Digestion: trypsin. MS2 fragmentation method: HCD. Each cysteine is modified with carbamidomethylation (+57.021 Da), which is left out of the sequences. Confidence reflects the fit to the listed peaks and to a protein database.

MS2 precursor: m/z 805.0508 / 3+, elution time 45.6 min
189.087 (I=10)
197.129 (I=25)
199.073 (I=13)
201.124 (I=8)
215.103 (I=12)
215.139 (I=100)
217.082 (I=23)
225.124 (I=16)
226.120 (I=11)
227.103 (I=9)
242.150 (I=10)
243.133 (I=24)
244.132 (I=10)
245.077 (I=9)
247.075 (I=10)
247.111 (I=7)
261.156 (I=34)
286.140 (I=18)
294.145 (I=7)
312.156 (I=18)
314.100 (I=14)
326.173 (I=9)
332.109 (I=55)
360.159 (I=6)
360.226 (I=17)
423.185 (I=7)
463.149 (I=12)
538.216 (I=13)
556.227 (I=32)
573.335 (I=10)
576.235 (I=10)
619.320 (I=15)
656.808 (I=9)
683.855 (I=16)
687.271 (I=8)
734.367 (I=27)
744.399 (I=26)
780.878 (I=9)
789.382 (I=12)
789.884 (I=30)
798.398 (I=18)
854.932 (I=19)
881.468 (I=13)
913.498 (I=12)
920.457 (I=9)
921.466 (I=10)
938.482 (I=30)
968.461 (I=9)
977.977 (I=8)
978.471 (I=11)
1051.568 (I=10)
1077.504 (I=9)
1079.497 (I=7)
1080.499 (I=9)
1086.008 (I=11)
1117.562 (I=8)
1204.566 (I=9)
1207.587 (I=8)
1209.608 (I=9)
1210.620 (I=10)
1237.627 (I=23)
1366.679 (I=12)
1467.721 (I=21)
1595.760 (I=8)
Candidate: ELSEDMLQTEGELGHGNGGVVNK, probability 99%
Precursor mass error: +3.3 ppm
Neutral mass: 2412.131 Da
Order taken from the database: E1-L2, S3-E4, G11-E12, G16-N17, G18-V20, N22-K23
Peaks accounted for: 189.087: int(SE-CO), 199.073: int(SE-H2O), 201.124: int(LS), 215.139: a_2, 217.082: int(SE), 225.124: b_2-H2O, 242.150: int(LQ), 243.133: b_2, 244.132: y_2-NH3, 245.077: int(ED), 247.075: int(DM), 261.156: y_2, 312.156: b_3-H2O, 314.100: int(SED-H2O), 332.109: int(SED), 360.159: int(DML), 360.226: y_3, 463.149: int(SEDM), 556.227: b_5-H2O, 573.335: y_6, 619.320: y_13++, 687.271: b_6-H2O, 734.367: y_15++, 744.399: y_8, 789.382: y_16-H2O++, 789.884: y_16-NH3++, 798.398: y_16++, 854.932: y_17++, 881.468: y_9, 920.457: y_18++, 921.466: y_10-NH3, 938.482: y_10, 977.977: y_19++, 978.471: y_19++ iso1, 1051.568: y_11, 1077.504: y_21-NH3++, 1086.008: y_21++, 1237.627: y_13, 1366.679: y_14, 1467.721: y_15, 1595.760: y_16